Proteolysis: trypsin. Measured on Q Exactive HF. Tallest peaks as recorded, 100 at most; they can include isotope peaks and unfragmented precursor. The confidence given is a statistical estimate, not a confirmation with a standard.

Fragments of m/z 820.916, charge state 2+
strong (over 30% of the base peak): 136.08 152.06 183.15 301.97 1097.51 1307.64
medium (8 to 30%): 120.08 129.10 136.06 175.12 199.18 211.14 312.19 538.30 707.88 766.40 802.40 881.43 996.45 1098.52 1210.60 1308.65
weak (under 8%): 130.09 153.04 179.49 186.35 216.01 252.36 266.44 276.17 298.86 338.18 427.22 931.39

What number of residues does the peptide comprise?
It has 14 residues.

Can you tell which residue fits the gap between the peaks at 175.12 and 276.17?
The gap amounts to 101.05; the matching residue is threonine (T) at residue mass 101.05.

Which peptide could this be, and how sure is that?
1. LGYPITDDLDVYTR (99%)

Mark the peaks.
175.12 y1 | 276.17 y2 | 538.30 y4 | 766.40 y6 | 881.43 y7 | 996.45 y8 | 1097.51 y9 | 1210.60 y10 | 1307.64 y11 | 183.15 internal PI-CO | 211.14 internal PI | 312.19 internal PIT | 427.22 internal PITD | 136.08 Imm-Y | 1098.52 y9 13C | 1308.65 y11 13C

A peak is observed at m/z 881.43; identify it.
m/z 881.43 represents y7, namely the last 7 residues (DLDVYTR), charge 1+.

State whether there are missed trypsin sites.
Count: 0.

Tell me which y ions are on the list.
y1, y2, y4, y6, y7, y8, y9, y10 and y11.